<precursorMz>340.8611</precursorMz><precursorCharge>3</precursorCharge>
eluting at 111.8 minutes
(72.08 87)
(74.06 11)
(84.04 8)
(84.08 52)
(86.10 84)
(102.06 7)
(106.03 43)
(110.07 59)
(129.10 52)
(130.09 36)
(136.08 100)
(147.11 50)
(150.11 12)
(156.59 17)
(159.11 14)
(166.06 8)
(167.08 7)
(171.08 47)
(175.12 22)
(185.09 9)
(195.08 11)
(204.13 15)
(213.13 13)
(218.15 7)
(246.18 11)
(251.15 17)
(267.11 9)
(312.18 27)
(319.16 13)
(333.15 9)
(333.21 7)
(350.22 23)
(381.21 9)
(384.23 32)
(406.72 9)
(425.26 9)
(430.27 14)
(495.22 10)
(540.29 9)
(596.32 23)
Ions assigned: 175.12 (y(1)); 312.18 (y(2)); 156.59 (y(2)++); 425.26 (y(3)); 213.13 (y(3)++); 540.29 (y(4)); 384.23 (b(3)); 596.32 (b(5)); 86.10 (imm. L/I); 110.07 (imm. H)
Interpretation: [+57.0215]-RIGPDLHR (0.60)
Observed mass: 1019.561 Da

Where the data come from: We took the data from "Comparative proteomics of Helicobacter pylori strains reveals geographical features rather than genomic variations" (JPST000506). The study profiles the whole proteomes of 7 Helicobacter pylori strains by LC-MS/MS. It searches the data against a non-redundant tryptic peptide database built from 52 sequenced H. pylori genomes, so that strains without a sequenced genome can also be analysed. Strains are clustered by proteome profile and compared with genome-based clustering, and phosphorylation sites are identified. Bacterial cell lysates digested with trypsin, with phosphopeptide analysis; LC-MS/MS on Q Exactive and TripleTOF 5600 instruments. enzyme=trypsin.